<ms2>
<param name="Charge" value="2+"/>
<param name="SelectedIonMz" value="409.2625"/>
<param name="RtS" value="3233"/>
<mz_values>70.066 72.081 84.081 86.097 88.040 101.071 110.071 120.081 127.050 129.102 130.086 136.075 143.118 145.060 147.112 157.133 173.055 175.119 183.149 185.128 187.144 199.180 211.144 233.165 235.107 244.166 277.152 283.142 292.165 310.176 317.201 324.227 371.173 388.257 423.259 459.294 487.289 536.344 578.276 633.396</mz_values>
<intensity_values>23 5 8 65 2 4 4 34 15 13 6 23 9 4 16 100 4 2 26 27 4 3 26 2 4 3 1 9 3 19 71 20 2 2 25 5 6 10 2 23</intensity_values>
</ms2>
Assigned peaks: 70.066 (immonium P), 84.081 (immonium K-NH3), 86.097 (immonium L/I), 129.102 (y1-H2O), 130.086 (y1-NH3), 136.075 (immonium Y), 147.112 (y1), 157.133 (a2), 183.149 (int LP-CO), 185.128 (b2), 211.144 (int LP), 277.152 (int LY), 292.165 (y2-H2O), 310.176 (y2), 317.201 (y5²⁺), 324.227 (int LPI), 423.259 (y3), 487.289 (int PILY), 536.344 (y4), 633.396 (y5)
Candidate: ALPILYK (very high)
Calculated mass: 816.5109 Da
Bond coverage: 5 of 6
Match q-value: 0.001
Neutral mass: 816.510 Da
Stretches of unproven order: A1-L2

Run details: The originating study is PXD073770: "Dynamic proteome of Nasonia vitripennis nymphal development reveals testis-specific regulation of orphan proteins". The sample is from Nasonia vitripennis. Protein cleavage by trypsin. Tandem mass spectra were obtained on Q Exactive HF.